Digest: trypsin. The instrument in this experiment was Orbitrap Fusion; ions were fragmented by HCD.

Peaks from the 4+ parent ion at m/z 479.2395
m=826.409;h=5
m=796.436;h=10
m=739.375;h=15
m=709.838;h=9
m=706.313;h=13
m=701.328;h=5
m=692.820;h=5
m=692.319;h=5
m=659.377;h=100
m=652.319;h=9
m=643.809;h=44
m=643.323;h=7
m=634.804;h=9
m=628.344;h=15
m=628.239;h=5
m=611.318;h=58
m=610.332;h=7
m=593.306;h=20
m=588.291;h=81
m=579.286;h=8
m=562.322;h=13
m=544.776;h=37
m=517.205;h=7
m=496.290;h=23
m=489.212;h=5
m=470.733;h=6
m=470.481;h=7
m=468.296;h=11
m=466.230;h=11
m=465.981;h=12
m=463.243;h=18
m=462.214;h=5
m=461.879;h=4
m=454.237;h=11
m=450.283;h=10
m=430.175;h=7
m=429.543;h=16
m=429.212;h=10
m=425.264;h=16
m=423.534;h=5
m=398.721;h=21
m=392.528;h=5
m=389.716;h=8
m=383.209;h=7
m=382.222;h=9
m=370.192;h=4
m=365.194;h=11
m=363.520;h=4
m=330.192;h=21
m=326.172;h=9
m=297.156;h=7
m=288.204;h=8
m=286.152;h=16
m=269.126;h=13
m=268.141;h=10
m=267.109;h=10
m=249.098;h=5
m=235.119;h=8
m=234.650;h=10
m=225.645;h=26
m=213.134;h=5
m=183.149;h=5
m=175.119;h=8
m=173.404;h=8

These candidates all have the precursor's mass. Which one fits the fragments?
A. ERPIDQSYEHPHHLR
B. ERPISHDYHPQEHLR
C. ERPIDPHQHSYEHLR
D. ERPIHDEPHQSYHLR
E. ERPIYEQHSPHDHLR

Candidate A: ERPIDQSYEHPHHLR.

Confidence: almost certain
Assignments:
y(1) 175.119
y(3)^2 213.134
HP internal 235.119
EH-H2O internal 249.098
EH internal 267.109
b(2)-H2O 268.141
b(2)-NH3 269.126
b(2) 286.152
y(2) 288.204
b(5)-H2O^2 297.156
PID internal 326.172
y(5)^2 330.192
y(8)^3 363.520
b(3)-H2O 365.194
b(6)^2 370.192
b(3) 383.209
y(9)^3 392.528
y(6)^2 398.721
y(3) 425.264
YEH internal 430.175
y(7)-H2O^2 454.237
y(7)^2 463.243
a(4) 468.296
b(4) 496.290
SYEH internal 517.205
y(8)^2 544.776
y(4) 562.322
y(9)-H2O^2 579.286
y(9)^2 588.291
b(5)-H2O 593.306
b(5) 611.318
y(10)-H2O^2 643.323
y(10)-NH3^2 643.809
y(10)^2 652.319
y(5) 659.377
y(11)-NH3^2 701.328
y(11)^2 709.838
b(6) 739.375
y(6) 796.436
b(7) 826.409